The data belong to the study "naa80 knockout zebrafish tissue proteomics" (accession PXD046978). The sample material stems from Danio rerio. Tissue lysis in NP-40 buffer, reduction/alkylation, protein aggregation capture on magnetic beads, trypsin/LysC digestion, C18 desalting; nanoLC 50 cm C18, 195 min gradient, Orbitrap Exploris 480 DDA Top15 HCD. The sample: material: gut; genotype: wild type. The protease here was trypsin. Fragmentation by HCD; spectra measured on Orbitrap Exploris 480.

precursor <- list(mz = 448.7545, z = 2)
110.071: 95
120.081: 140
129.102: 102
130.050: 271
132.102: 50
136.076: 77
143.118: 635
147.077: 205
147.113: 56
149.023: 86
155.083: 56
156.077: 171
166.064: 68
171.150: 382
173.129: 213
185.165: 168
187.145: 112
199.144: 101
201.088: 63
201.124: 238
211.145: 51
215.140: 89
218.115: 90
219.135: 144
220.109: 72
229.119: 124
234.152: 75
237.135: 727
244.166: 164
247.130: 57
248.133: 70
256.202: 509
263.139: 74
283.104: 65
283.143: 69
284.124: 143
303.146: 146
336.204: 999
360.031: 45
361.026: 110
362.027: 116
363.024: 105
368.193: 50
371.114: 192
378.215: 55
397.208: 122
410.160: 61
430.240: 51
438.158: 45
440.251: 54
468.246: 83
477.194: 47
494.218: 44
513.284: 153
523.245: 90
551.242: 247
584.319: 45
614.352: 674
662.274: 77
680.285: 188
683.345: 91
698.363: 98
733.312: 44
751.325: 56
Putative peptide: VVNAPIFH (medium)
Observed mass: 895.494 Da
Identified fragments: 110.071: imm(H), 120.081: imm(F), 156.077: y1, 171.150: a2, 199.144: b2, 303.146: y2, 513.284: y4, 584.319: y5, 698.363: y6